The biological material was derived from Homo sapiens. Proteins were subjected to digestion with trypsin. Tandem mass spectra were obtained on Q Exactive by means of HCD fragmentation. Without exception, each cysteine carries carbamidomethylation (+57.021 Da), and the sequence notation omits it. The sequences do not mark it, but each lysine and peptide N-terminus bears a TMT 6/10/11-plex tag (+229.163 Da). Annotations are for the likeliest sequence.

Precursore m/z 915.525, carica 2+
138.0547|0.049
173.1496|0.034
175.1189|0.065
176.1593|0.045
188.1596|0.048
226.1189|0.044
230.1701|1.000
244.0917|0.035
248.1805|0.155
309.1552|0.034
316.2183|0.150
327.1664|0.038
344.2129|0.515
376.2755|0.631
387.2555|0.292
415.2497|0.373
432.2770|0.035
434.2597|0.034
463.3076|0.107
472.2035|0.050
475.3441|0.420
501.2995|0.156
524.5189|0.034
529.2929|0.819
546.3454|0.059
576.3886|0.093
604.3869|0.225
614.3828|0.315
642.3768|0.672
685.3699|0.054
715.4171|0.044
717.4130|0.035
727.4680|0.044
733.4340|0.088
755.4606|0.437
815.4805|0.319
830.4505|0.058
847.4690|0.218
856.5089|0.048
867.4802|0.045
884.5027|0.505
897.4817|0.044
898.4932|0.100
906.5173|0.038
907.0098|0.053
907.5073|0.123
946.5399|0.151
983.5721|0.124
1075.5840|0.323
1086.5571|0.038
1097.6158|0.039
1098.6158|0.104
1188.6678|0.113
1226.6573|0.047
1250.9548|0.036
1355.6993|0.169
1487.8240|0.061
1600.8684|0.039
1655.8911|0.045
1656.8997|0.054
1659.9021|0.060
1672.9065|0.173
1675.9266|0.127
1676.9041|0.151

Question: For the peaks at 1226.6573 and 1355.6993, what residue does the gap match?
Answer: Difference 129.0420, in line with glutamate (E) (residue mass 129.0426).

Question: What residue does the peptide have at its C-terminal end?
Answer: K (lysine).

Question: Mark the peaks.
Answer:
m/z 376.2755: y1 +K
m/z 475.3441: y2 +V
m/z 604.3869: y3 +E
m/z 733.4340: y4 +E
m/z 847.4690: y5 +N
m/z 946.5399: y6 +V
m/z 1075.5840: y7 +E
m/z 1188.6678: y8 +I
m/z 344.2129: b1 +N
m/z 415.2497: b2 +A
m/z 529.2929: b3 +N
m/z 642.3768: b4 +L
m/z 755.4606: b5 +I
m/z 884.5027: b6 +E
m/z 983.5721: b7 +V
m/z 1097.6158: b8 +N
m/z 1226.6573: b9 +E
m/z 1355.6993: b10 +E
m/z 715.4171: y4-H2O
m/z 830.4505: y5-NH3
m/z 867.4802: b6-NH3
m/z 316.2183: a1
m/z 387.2555: a2
m/z 501.2995: a3
m/z 614.3828: a4
m/z 727.4680: a5
m/z 856.5089: a6
m/z 906.5173: p-H2O^2
m/z 907.0098: p-NH3^2
m/z 244.0917: internal NE
m/z 472.2035: internal EVNE
m/z 230.1701: tag ion

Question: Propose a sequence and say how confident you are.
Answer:
#1 NANLIEVNEEVK	99%

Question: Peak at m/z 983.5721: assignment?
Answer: That peak, m/z 983.5721, is b7: the first 7 residues (NANLIEV), charge 1+.

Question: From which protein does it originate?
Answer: Vacuolar fusion protein CCZ1 homolog (CCZ1, P86791), residues 457 to 468.

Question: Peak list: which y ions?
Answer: y1, y2, y3, y4, y5, y6, y7 and y8.